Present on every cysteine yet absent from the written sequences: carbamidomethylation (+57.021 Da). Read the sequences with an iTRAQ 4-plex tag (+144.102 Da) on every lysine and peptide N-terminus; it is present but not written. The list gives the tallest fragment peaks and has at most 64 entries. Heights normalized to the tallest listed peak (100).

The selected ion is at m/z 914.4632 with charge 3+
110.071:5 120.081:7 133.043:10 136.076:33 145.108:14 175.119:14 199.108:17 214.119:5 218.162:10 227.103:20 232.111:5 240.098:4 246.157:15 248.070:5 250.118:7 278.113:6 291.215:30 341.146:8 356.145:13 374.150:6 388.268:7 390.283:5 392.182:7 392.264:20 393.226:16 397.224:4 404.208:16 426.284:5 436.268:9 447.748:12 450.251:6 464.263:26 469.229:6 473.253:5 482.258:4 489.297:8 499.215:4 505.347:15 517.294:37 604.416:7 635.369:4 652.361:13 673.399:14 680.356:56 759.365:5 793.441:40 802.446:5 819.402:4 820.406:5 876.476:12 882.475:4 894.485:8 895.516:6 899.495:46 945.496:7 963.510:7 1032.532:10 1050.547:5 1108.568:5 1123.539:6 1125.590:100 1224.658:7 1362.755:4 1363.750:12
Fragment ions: 175.119 -> y1, 673.399 -> y6, 802.446 -> y7, 899.495 -> y8, 450.251 -> y8++, 1125.590 -> y10, 1224.658 -> y11, 404.208 -> b2, 517.294 -> b3, 680.356 -> b4, 793.441 -> b5, 894.485 -> b6, 882.475 -> y8-NH3, 1108.568 -> y10-NH3, 876.476 -> b6-H2O, 963.510 -> b7-H2O, 1123.539 -> b8-H2O, 489.297 -> a3, 652.361 -> a4, 199.108 -> int(PE-CO), 214.119 -> int(VN), 227.103 -> int(PE), 248.070 -> int(SC), 250.118 -> int(NY-CO), 278.113 -> int(NY), 341.146 -> int(PEN), 356.145 -> int(EPE), 374.150 -> int(CVN), 499.215 -> int(PENSA), 133.043 -> Imm-C(cam), 136.076 -> Imm-Y, 145.108 -> whole tag
Call: VCLYLTSCVNYVPEPENSALLR
Probability: 99%
Modifications: only the fixed ones | Chemical formula: C118[13C]3H193N30[15N]O37S2 | Calculated mass: 2740.3686 Da | Error: -0.3 ppm | Taxon: Mus musculus | Neutral mass: 2740.368 Da

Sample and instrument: This one is from Mus musculus. The sample: material: sperm; itraq mix: Cmtm4 knockout and wild type. Peptides were generated by digestion with trypsin. The instrument used was Q Exactive.